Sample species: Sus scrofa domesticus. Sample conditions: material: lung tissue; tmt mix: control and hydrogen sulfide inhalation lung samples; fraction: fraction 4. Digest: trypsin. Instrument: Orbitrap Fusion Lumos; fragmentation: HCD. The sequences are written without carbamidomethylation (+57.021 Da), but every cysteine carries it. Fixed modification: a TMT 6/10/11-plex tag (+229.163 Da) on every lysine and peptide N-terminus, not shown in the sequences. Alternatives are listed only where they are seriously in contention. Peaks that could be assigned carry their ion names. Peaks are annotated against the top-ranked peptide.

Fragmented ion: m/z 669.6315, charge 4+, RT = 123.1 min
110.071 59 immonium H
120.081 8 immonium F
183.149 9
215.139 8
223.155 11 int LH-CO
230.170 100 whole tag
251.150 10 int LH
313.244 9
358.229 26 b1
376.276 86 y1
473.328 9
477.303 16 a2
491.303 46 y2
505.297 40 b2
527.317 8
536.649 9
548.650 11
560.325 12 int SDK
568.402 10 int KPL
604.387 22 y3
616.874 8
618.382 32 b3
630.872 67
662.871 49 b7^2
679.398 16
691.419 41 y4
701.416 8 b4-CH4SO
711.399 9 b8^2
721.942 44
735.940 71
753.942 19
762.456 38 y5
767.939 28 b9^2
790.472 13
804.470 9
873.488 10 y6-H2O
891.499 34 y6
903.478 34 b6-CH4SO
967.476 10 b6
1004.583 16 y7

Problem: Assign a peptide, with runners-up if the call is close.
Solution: QFLM[+15.9949]SDKPLHLEASLDK
Estimated confidence: very strong
Competing matches: none